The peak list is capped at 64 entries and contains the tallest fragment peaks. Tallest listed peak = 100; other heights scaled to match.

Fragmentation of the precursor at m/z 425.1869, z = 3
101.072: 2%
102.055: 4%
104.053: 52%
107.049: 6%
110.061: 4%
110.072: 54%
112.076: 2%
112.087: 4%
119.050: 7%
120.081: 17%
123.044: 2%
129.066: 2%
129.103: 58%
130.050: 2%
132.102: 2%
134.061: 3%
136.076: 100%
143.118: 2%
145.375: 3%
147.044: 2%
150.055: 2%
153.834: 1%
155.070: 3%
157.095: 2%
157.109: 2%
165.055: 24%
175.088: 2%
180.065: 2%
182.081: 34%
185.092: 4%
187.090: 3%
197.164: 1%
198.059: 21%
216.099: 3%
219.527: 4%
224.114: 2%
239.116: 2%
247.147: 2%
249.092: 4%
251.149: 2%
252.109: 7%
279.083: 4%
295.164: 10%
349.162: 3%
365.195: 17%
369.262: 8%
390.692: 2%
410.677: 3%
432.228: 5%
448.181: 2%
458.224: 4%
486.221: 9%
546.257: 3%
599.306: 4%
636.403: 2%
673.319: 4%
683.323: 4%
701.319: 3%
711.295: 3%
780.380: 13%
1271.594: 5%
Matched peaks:
  182.081 y1
  295.164 y2
  432.228 y3
  546.257 y4
  683.323 y5
  780.380 y6
  390.692 y6²⁺
  279.083 b2
  216.099 int(TN)
  224.114 int(HN-CO)
  249.092 int(M(+15.99)T)
  251.149 int(HL)
  252.109 int(HN)
  349.162 int(NPH)
  365.195 int(NHL)
  486.221 int(PHNH)
  599.306 int(PHNHL)
  104.053 M immonium
  110.072 H immonium
  136.076 Y immonium
Interpretation: MM(+15.99)TNPHNHLY (0.50); or M(+15.99)MTNPHNHLY (0.50)
Localization is not certain.
Organism: Homo sapiens
Measured neutral mass: 1272.539 Da

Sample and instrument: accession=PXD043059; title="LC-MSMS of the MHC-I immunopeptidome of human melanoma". Sample organism: Homo sapiens. Experimental condition: extract: MHC class I immunoprecipitated peptides. No protease was added before measurement. Mass spectrometer used: orbitrap.